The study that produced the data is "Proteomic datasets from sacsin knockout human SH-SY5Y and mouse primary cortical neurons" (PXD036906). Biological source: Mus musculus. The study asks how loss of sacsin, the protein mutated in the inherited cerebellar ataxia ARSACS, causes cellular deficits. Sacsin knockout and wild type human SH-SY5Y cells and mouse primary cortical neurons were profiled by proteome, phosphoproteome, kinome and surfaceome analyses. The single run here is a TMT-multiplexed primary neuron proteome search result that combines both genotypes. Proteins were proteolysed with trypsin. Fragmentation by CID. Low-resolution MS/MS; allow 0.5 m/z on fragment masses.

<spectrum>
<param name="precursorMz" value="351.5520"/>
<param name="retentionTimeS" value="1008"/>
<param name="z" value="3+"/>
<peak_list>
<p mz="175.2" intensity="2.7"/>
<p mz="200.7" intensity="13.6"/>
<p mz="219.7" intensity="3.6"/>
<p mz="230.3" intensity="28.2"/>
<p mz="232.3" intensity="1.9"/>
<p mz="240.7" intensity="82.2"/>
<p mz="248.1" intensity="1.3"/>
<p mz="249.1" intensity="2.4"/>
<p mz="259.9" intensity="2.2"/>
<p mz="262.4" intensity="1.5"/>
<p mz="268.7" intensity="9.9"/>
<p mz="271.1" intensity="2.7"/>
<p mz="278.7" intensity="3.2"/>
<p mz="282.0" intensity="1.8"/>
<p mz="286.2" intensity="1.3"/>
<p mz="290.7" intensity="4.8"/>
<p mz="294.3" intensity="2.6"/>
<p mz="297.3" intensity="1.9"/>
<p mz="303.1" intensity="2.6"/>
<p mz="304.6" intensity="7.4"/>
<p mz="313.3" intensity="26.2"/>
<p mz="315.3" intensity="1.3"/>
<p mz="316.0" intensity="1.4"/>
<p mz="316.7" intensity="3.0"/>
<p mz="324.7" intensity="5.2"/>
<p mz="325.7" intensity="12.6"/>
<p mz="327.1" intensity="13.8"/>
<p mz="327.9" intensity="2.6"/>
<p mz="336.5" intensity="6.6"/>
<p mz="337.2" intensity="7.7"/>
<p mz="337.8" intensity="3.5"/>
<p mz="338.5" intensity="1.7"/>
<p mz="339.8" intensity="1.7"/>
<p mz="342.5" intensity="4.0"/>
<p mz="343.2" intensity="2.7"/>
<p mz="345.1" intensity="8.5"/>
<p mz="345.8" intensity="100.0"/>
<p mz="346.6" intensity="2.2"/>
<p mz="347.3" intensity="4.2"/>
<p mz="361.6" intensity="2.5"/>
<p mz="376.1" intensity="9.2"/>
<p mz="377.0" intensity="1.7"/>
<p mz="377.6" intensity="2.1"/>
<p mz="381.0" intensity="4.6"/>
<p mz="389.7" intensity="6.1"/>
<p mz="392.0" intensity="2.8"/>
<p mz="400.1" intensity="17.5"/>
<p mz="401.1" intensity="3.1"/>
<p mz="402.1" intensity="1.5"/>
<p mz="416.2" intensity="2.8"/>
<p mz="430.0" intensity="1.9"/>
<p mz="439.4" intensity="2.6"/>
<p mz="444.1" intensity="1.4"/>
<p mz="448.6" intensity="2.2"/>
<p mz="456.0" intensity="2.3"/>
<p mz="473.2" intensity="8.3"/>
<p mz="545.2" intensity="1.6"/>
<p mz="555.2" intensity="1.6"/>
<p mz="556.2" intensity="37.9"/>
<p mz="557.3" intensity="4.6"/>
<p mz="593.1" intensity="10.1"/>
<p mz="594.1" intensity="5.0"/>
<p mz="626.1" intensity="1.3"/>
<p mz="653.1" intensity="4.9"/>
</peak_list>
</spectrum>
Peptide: (+229.16)-VNLPPQR [0.80]
Precursor neutral mass: 1051.634 Da
Fragment assignments:
m/z 175.2: y1
m/z 200.7: y3++
m/z 249.1: y4++
m/z 303.1: y2
m/z 327.1: b4++
m/z 345.8: prec-H2O+++
m/z 376.1: b5++
m/z 400.1: y3
m/z 401.1: y3 13C
m/z 556.2: b3
m/z 557.3: b3 13C